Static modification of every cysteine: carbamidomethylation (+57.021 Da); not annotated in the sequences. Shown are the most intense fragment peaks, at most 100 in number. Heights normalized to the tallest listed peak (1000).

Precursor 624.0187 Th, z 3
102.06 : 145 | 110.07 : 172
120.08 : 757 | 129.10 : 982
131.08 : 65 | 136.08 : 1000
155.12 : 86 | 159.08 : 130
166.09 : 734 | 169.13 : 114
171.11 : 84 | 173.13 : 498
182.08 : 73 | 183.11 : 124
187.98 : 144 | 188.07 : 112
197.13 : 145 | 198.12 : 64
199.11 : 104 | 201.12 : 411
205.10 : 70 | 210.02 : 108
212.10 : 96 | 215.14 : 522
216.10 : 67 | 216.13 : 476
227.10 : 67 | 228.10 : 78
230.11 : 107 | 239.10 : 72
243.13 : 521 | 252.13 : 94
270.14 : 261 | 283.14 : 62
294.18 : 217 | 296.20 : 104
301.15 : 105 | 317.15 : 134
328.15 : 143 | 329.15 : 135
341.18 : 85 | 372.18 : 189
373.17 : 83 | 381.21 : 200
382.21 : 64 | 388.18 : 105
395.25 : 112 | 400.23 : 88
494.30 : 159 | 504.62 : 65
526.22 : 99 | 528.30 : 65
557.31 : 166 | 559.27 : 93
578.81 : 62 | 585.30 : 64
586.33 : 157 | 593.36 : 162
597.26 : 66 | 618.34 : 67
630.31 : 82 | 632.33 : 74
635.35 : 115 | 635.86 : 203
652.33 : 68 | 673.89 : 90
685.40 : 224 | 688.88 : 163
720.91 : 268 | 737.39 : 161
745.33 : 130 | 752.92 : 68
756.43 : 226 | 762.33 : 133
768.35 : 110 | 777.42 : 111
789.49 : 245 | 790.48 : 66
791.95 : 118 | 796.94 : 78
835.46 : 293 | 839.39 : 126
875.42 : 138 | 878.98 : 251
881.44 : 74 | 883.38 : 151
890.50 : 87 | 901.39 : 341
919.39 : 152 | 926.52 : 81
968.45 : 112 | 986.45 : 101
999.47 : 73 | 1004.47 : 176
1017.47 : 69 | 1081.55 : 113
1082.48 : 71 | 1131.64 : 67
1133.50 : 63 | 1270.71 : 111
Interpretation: LSSAAAVSKEHPVVISKF
Match confidence: very high
Not ruled out: none found
Calculated monoisotopic mass: 1869.0360 Da
Explained intensity: 42%
Source protein: Multifunctional protein CAD (CAD, P27708)
Protein's organism: Homo sapiens
Neutral mass: 1869.034 Da
Residues whose order the peaks leave open: S8-K9, E10-H11, P12-V13
Ions assigned:
102.06  Imm-E
110.07  Imm-H
120.08  Imm-F
166.09  y1+
173.13  a2+
183.11  b2-H2O+
201.12  b2+
212.10  int. SAA-H2O
230.11  int. SAA
270.14  b3-H2O+
294.18  y2+
296.20  int. PVV
301.15  int. SAAA
317.15  int. SSAA
341.18  b4-H2O+
381.21  y3+
395.25  y7++
494.30  y4+
528.30  y9++
557.31  y16+++
586.33  y17+++
593.36  y5+
618.34  precursor-NH3+++
635.86  y11++
685.40  y12++
688.88  b14++
720.91  y13++
756.43  y14++
789.49  y7+
791.95  y15++
835.46  y16++
878.98  y17++
1270.71  y11+

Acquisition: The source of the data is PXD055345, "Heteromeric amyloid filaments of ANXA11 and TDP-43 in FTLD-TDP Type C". The sample derives from Homo sapiens. The sample: material: prefrontal cortex, sarkosyl-insoluble filament extract; clinical group: FTLD-TDP type C; extract: sarkosyl-insoluble, chymotrypsin digest; fraction: 1. The proteins underwent chymotrypsin digestion. The instrument was Q Exactive Plus, and the fragmentation method was HCD.